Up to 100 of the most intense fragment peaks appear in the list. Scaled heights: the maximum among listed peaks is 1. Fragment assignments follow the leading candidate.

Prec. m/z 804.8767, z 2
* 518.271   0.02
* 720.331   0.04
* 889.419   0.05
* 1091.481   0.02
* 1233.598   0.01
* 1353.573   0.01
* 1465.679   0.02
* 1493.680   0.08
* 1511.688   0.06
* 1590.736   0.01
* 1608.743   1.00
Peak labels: {"y8": 889.419, "y10": 1091.481, "y12": 1353.573, "b4": 518.271, "b6": 720.331, "b11": 1233.598, "b13": 1493.680, "a13": 1465.679, "precursor": 1608.743}
Proposed peptide: VRFDSDAASQRMEP
Probability correct: 90%
Modifications: none; Chemical formula: C66H105N21O24S; Theoretical neutral mass: 1607.7362 Da; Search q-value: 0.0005; Source protein: HLA class I histocompatibility antigen, A alpha chain (HLA-A, P04439); Taxon: Homo sapiens; Order taken from the database: V1-R2, F3-D4, S5-D6, A7-R11, M12-E13

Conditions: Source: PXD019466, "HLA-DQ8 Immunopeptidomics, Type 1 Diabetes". The sample originates from Homo sapiens. The sample: material: B lymphoblastoid cells (EBV-transformed), HLA-DQ8 immunopurified peptides; extract: anti-HLA-DQ immunoaffinity, acid elution. Protease digestion: not performed. MS instrument: Orbitrap Fusion.